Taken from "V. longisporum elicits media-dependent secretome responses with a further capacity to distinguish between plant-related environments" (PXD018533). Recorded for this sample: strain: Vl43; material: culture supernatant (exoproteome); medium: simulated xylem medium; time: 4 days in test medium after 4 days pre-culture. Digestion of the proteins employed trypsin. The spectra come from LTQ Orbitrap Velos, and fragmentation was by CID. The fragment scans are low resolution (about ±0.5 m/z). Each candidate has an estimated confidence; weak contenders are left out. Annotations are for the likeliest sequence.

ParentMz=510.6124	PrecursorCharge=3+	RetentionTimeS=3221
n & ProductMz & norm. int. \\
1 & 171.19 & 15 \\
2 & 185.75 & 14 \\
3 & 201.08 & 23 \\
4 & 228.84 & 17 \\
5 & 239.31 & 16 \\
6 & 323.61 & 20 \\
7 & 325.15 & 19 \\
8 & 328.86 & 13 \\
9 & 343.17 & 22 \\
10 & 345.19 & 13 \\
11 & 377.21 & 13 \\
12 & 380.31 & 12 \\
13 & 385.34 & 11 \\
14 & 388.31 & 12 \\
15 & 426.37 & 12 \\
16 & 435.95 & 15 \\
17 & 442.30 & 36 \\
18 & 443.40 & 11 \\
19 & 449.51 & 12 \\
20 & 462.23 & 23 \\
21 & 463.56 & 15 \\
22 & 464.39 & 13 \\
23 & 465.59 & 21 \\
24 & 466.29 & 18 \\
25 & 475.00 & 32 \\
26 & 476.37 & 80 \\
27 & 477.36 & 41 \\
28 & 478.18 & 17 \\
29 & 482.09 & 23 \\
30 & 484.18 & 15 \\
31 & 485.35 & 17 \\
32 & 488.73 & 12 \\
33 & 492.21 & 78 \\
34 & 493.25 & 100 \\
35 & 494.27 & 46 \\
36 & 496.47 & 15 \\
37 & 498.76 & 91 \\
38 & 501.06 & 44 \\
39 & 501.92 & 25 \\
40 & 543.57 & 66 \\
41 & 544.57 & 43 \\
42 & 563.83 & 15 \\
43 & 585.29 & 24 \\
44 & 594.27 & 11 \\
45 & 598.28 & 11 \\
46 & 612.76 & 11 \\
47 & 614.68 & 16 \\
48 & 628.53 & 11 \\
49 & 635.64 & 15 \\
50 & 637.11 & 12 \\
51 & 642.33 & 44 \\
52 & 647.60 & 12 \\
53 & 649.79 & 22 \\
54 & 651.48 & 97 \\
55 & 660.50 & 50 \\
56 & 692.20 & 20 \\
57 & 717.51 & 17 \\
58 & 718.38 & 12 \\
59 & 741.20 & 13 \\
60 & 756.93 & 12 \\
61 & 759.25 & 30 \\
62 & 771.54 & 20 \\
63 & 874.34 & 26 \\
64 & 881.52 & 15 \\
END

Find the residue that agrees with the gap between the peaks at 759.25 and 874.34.
Measured gap 115.09 versus residue mass 115.03: a match to aspartate (D).

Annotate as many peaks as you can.
| m/z | ion |
|---|---|
| 201.08 | a2 |
| 325.15 | y3-H2O |
| 328.86 | y6 2+ |
| 343.17 | y3 |
| 380.31 | b7 2+ |
| 435.95 | y8 2+ |
| 442.30 | y4 |
| 443.40 | y4 isotope |
| 492.21 | y9 2+ |
| 543.57 | y5 |
| 594.27 | b11 2+ |
| 651.48 | y12 2+ |
| 660.50 | b6 |
| 759.25 | b7 |
| 771.54 | y7 |
| 874.34 | b8 |

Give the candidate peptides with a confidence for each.
DITC[+57.0215]GIVDLTVPVK
Estimated probability: 99%
Other candidates: -

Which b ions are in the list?
b6, b7, b8 and b11.

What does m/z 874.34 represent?
The annotation at m/z 874.34 is b8, which stands for the first 8 residues (DITCGIVD), charge 1+.

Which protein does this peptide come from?
AA1-like domain-containing protein (HYQ45_000368, A0A8I3A3H7), residues 175 to 188 (not unique: other genes encoding it, 2).

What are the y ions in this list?
y3, y4, y5, y6, y7, y8, y9 and y12.